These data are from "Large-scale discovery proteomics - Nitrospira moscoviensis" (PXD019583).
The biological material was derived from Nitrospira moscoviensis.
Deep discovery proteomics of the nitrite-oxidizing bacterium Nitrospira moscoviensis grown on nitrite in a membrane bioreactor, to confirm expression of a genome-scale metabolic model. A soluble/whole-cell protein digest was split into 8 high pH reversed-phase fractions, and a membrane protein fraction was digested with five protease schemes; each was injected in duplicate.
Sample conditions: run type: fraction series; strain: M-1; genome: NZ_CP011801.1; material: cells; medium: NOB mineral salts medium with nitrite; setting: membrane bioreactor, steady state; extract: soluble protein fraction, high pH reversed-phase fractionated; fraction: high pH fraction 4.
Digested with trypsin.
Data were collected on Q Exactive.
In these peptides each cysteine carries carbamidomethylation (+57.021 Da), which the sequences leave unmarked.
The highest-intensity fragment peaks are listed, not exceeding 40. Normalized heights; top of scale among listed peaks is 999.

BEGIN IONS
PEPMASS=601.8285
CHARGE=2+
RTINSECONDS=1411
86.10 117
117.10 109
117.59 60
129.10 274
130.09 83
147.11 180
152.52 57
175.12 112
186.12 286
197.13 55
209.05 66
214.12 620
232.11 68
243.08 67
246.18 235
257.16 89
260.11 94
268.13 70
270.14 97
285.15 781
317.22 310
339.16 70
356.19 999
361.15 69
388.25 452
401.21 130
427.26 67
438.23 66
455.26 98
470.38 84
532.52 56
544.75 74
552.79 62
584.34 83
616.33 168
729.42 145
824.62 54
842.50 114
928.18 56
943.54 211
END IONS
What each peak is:
175.12  y1 +R
401.21  y3 +PE
616.33  y5 +SK
729.42  y6 +L
842.50  y7 +L
943.54  y8 +T
260.11  b2 +VC
361.15  b3 +T
232.11  a2
86.10  immonium L/I
Top hit: VCTLLSKPER, very high
PTMs: only the fixed ones
Chemical formula: C51H91N15O16S
Calculated mass: 1201.6489 Da
Explained intensity: 18%
Bonds covered: 6 of 9
Stretches of unproven order: V1-C2, S6-K7, P8-E9